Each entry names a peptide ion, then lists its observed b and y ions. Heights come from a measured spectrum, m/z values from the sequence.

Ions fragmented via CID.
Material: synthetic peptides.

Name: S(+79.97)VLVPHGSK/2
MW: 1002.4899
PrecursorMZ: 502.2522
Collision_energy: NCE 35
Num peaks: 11
267.074 5 b2
291.166 3 y3
369.219 8 y7++
380.158 38 b3
418.753 5 y8++
428.225 1 y4
479.227 39 b4
525.278 100 y5
624.346 33 y6
713.338 2 b6
737.430 17 y7

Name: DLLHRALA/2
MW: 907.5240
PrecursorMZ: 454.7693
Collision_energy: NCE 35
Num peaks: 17
203.139 4 y2
229.118 32 b2
274.176 2 y3
284.172 20 y5++
318.185 6 b5++
340.714 76 y6++
342.202 8 b3
353.703 42 b6++
397.256 30 y7++
410.245 100 b7++
430.277 25 y4
479.261 9 b4
567.336 69 y5
635.362 7 b5
680.420 28 y6
706.399 13 b6
793.504 4 y7

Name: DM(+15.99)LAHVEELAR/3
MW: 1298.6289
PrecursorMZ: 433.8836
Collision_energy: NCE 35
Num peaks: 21
175.119 3 y1
244.645 2 y4++
246.156 8 y2
263.070 16 b2
292.628 1 b5++
342.163 3 b6++
358.701 6 y6++
359.240 7 y3
376.154 7 b3
406.684 44 b7++
427.230 12 y7++
447.191 1 b4
462.749 48 y8++
471.205 2 b8++
488.283 11 y4
519.291 100 y9++
527.747 1 b9++
584.250 5 b5
592.808 1 y10++
617.325 7 y5
716.394 4 y6